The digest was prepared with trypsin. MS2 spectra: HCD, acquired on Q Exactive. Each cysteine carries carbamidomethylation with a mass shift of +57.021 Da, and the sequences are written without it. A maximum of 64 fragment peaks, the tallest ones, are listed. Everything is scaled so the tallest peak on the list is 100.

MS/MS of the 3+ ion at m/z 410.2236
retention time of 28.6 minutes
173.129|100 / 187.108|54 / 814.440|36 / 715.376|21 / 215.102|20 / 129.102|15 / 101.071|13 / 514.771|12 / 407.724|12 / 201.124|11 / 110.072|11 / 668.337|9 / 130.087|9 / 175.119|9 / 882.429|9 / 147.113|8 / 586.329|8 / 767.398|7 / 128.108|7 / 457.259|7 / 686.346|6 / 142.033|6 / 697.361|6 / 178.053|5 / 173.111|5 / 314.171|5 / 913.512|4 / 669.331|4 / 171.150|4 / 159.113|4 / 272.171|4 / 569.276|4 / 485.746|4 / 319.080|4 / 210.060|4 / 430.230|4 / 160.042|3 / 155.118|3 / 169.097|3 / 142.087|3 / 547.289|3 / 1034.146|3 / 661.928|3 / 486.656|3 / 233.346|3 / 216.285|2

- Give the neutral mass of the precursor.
  Subtract 1.00728 from the m/z and multiply the result by 3: 1227.649 Da.

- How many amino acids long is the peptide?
  Number of residues: 11.

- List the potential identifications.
  - TVDVVERPADK (0.99)

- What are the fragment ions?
  y1+ (147.113), y4+ (430.230), y5+ (586.329), y6+ (715.376), y7+ (814.440), y7++ (407.724), y8+ (913.512), y8++ (457.259), y9++ (514.771), b2+ (201.124), y1-H2O+ (129.102), y1-NH3+ (130.087), y6-H2O+ (697.361), a2+ (173.129), int. PA (169.097), int. VD-CO (187.108), int. VD (215.102), int. VDV (314.171)

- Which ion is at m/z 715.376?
  The peak at m/z 715.376 comes from y6+, that is, the last 6 residues (ERPADK), charge 1+.

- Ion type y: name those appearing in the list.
  y1, y4, y5, y6, y7, y8 and y9.

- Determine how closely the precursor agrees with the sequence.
  The computed m/z is 410.2226; the error is therefore +2.5 ppm.